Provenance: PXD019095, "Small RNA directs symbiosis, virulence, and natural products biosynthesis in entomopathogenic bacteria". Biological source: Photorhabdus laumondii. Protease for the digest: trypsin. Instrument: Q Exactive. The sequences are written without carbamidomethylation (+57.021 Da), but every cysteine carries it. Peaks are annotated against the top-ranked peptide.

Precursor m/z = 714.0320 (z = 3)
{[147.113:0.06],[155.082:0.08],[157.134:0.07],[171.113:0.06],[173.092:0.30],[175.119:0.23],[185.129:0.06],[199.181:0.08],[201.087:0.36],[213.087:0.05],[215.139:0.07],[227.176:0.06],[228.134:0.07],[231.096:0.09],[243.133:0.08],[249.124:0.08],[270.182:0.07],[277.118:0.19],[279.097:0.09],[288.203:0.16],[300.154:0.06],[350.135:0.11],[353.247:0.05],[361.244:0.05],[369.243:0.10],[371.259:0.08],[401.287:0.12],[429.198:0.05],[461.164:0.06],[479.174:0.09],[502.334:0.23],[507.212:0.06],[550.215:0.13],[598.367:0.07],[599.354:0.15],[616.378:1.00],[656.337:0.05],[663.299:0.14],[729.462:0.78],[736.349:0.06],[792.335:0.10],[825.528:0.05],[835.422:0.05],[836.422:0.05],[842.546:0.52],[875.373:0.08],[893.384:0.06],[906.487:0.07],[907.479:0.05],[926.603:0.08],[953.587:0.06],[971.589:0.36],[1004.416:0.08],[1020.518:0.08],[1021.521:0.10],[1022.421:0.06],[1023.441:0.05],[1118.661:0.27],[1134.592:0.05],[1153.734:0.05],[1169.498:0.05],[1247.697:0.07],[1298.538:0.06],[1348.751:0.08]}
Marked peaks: 157.134 internal AL-CO | 173.092 a2 | 175.119 y1 | 185.129 internal AL | 199.181 internal LI-CO | 201.087 b2 | 213.087 internal ET-H2O | 215.139 internal TL | 227.176 internal LI | 228.134 internal IN | 231.096 internal ET | 243.133 internal LE | 249.124 internal EF-CO | 277.118 internal EF | 279.097 internal YD | 288.203 y2 | 300.154 internal DAL | 350.135 internal YDA | 401.287 y3 | 429.198 internal DALE | 461.164 b4-H2O | 479.174 b4 | 502.334 y4 | 507.212 internal ETEF | 550.215 b5 | 598.367 y5-H2O | 599.354 y5-NH3 | 616.378 y5 | 663.299 b6 | 729.462 y6 | 792.335 b7 | 825.528 y7-NH3 | 842.546 y7 | 875.373 b8-H2O | 893.384 b8 | 953.587 y8-H2O | 971.589 y8 | 1004.416 b9-H2O | 1118.661 y9 | 1169.498 b10 | 1247.697 y10 | 1298.538 b11 | 1348.751 y11
Proposed sequence: AEYDALETEFELINTLLR
ID confidence: 99%
PTMs: none; Chemical formula: C96H150N22O33; Calculated mass: 2139.0736 Da; Precursor mass error: +0.3 ppm; Bonds covered: 15 of 17; Organism: Photorhabdus laumondii; Observed mass: 2139.074 Da; Stretches of unproven order: A1-E2, Y3-D4